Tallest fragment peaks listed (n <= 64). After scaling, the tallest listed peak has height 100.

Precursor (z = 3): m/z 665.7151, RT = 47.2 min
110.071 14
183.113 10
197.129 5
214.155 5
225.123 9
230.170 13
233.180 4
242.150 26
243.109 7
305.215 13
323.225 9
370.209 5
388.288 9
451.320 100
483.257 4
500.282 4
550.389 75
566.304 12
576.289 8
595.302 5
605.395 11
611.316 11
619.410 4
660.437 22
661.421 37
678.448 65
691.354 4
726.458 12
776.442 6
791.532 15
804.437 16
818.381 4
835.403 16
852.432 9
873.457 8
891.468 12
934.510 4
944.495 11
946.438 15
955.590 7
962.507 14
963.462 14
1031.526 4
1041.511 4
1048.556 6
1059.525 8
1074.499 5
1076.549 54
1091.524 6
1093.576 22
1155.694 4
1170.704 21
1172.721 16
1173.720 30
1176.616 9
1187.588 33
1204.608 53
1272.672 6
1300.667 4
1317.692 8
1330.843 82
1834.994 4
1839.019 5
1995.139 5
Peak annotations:
| m/z | ion |
|---|---|
| 451.32 | y1 |
| 550.39 | y2 |
| 678.45 | y3 |
| 791.53 | y4 |
| 242.15 | b2 |
| 370.21 | b3 |
| 691.35 | b6 |
| 804.44 | b7 |
| 891.47 | b8 |
| 962.51 | b9 |
| 1076.55 | b10 |
| 1204.61 | b11 |
| 1317.69 | b12 |
| 660.44 | y3-H2O |
| 661.42 | y3-NH3 |
| 225.12 | b2-NH3 |
| 576.29 | b5-H2O |
| 873.46 | b8-H2O |
| 944.50 | b9-H2O |
| 1059.53 | b10-NH3 |
| 1187.59 | b11-NH3 |
| 1300.67 | b12-NH3 |
| 214.16 | a2 |
| 776.44 | a7 |
| 934.51 | a9 |
| 1048.56 | a10 |
| 1176.62 | a11 |
| 1995.14 | precursor |
| 243.11 | NQ internal |
| 483.26 | PLSAN internal |
| 611.32 | PLSANQ internal |
| 110.07 | imm(H) |
| 305.22 | cleaved tag |
Candidates, best first:
- LQQSHPLSANQIQVK[TMTpro] (0.99)
Mods: a TMTpro tag on K15 | Calculated mass: 1994.1234 Da | Precursor mass error: +0.1 ppm | Backbone bonds with an ion: 11 of 14 | Measured neutral mass: 1994.123 Da | Residues whose order the peaks leave open: L1-Q2, S4-P6

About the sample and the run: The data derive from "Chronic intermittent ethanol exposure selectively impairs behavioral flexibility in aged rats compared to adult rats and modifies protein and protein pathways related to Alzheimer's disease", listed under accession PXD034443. The sample is from Rattus norvegicus. The digesting enzyme was trypsin. The data come from Q Exactive HF.